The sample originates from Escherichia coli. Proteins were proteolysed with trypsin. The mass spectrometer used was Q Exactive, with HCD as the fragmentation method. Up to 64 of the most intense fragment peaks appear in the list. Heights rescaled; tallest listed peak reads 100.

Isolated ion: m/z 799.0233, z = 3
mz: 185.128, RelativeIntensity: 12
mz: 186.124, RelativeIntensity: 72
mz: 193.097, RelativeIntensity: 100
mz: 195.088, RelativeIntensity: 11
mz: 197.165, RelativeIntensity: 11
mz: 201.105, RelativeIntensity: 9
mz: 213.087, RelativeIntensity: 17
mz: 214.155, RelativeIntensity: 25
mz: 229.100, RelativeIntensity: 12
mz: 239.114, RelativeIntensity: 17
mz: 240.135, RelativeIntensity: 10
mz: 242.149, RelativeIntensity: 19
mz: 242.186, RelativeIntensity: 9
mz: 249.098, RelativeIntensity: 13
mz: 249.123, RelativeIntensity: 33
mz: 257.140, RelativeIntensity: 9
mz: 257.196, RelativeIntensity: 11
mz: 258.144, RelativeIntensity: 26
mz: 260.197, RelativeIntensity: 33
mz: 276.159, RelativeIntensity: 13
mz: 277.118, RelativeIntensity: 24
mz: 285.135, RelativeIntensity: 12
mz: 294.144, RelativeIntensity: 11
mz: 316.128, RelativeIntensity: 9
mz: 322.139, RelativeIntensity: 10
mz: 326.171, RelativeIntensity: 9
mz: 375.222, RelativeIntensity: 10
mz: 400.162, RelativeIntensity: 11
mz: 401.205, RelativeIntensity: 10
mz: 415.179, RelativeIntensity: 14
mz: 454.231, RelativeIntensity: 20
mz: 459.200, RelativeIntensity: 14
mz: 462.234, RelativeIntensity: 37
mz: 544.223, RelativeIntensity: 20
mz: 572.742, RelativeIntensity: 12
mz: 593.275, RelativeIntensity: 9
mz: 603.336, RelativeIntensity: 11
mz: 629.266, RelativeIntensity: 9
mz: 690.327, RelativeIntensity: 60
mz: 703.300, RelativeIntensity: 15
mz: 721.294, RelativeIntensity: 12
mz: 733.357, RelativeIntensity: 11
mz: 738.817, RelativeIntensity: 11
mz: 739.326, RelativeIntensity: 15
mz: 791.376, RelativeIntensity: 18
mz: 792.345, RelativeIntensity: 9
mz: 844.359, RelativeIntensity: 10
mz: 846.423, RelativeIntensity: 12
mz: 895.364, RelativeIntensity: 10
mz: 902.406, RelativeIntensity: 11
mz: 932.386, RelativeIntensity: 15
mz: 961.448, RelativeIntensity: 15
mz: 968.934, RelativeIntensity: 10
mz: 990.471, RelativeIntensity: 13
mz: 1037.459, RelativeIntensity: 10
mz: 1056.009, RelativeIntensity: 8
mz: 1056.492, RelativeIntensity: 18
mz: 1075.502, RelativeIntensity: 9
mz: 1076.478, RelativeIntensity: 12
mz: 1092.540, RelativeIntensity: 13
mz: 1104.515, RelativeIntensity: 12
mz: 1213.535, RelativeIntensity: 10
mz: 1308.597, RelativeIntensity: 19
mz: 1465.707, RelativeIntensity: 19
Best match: [Carbamidomethyl]-YTHFDAGTHGFNAQTPMWEK
How sure: more likely than not, 65%
Observed mass: 2394.048 Da
Matched peaks: 462.234 = y3, 593.275 = y4, 690.327 = y5, 791.376 = y6, 990.471 = y8, 1104.515 = y9, 1308.597 = y11, 968.934 = y17²⁺, 1037.459 = y18²⁺, 322.139 = b2, 459.200 = b3, 721.294 = b5, 572.742 = b10²⁺, 703.300 = b12²⁺, 738.817 = b13²⁺, 258.144 = y2-H2O, 902.406 = y7-NH3, 932.386 = b8-H2O, 844.359 = b15-H2O²⁺, 193.097 = a1, 294.144 = a2, 195.088 = internal HG, 201.105 = internal PM-CO, 229.100 = internal PM, 239.114 = internal TH, 257.140 = internal HF-CO, 285.135 = internal HF, 316.128 = internal WE, 400.162 = internal HFD, 415.179 = internal PMW, 544.223 = internal PMWE